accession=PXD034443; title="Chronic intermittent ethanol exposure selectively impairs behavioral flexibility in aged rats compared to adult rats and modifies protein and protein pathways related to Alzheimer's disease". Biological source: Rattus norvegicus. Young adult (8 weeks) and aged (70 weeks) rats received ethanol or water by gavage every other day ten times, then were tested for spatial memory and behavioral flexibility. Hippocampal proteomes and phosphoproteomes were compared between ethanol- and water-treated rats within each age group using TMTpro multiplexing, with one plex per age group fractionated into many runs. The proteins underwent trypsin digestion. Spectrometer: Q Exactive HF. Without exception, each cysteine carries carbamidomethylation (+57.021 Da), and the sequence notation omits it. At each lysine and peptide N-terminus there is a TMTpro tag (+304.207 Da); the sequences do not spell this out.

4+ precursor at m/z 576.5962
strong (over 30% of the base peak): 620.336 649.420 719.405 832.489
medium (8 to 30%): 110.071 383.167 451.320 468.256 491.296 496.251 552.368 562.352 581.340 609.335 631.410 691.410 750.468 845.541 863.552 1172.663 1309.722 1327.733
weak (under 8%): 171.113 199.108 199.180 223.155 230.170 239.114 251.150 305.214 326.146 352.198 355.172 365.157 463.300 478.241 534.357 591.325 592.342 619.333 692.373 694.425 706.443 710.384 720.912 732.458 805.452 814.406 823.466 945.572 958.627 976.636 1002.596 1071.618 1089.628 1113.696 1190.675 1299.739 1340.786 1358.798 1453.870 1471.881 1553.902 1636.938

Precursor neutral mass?
By the relation M = (m/z − 1.00728) × 4, M is 2302.356 Da.

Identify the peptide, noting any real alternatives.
{"WEVLIGSTHILTPTK": 0.99}

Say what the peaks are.
| m/z | ion |
|---|---|
| 110.071 | H immonium |
| 171.113 | IG internal |
| 199.108 | TP internal |
| 223.155 | HI-CO internal |
| 239.114 | TH internal |
| 251.150 | HI internal |
| 305.214 | tag ion |
| 326.146 | STH internal |
| 352.198 | THI internal |
| 383.167 | GSTH internal |
| 451.320 | y1 |
| 463.300 | a1 |
| 491.296 | b1 |
| 534.357 | y2-H2O |
| 552.368 | y2 |
| 592.342 | a2 |
| 620.336 | b2 |
| 631.410 | y3-H2O |
| 649.420 | y3 |
| 691.410 | a3 |
| 719.405 | b3 |
| 720.912 | b10(2+) |
| 732.458 | y4-H2O |
| 750.468 | y4 |
| 832.489 | b4 |
| 845.541 | y5-H2O |
| 863.552 | y5 |
| 945.572 | b5 |
| 958.627 | y6-H2O |
| 976.636 | y6 |
| 1002.596 | b6 |
| 1071.618 | b7-H2O |
| 1089.628 | b7 |
| 1113.696 | y7 |
| 1172.663 | b8-H2O |
| 1190.675 | b8 |
| 1299.739 | a9 |
| 1309.722 | b9-H2O |
| 1327.733 | b9 |
| 1340.786 | y10-H2O |
| 1358.798 | y10 |
| 1453.870 | y11-H2O |
| 1471.881 | y11 |
| 1553.902 | b11 |
| 1636.938 | b12-H2O |

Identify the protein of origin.
Isoform 2 of Syntaxin-binding protein 1 (Stxbp1, P61765-2), residues 563 to 577.